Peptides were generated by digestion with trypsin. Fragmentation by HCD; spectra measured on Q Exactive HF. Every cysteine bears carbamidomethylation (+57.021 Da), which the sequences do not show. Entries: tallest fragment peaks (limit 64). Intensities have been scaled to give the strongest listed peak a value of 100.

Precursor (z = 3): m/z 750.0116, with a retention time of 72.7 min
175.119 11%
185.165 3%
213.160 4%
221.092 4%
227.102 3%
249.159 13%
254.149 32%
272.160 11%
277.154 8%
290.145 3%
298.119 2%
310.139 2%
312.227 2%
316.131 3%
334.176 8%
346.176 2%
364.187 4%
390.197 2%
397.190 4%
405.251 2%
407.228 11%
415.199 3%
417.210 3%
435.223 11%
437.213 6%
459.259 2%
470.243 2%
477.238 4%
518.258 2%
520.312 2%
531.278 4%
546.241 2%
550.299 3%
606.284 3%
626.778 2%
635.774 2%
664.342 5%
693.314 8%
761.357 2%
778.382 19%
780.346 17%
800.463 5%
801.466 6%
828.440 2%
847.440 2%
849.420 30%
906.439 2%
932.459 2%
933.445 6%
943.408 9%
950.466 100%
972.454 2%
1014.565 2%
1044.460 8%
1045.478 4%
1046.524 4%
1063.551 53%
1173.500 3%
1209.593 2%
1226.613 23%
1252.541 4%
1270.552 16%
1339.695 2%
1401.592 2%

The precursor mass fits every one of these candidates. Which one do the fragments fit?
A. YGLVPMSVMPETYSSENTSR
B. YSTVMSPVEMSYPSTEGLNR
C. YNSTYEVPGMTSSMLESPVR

The answer is A. Matched fragment ions of the b and y series: 14 for A, 2 for B and 1 for C.

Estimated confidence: 0.99
Identified fragments: y1 at 175.119; b2 at 221.092; internal-PMS-H2O at 298.119; internal-PMS at 316.131; b3 at 334.176; internal-VPMS at 415.199; y4 at 477.238; internal-PMSVM at 546.241; y5 at 606.284; y11-H2O++ at 626.778; y11++ at 635.774; y6 at 693.314; y7 at 780.346; b8 at 847.440; y8 at 943.408; y9 at 1044.460; y10 at 1173.500; y11-H2O at 1252.541; y11 at 1270.552; y12 at 1401.592
Probably mixed in: ASLYITANNLFDR (2+, m/z 749.39): b3 at 272.160; y2 at 290.145; b4 at 435.223; y3 at 437.213; y4 at 550.299; y5 at 664.342; y6 at 778.382; y7 at 849.420; y8 at 950.466; y9 at 1063.551; y10 at 1226.613; y11 at 1339.695